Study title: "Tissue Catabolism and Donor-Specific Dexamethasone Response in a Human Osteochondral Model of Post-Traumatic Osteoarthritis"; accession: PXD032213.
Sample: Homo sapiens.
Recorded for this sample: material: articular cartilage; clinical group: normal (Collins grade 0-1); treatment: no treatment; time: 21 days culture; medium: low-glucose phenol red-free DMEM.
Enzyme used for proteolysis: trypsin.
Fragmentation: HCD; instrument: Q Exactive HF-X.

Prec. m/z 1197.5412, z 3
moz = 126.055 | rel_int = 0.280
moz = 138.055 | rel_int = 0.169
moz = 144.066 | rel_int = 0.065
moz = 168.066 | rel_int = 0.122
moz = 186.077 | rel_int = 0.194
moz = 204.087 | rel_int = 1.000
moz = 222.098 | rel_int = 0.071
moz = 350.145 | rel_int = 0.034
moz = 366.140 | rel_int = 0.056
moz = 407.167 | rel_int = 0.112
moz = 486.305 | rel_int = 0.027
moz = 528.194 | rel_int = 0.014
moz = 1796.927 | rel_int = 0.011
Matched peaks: -
Proposed sequence: unidentified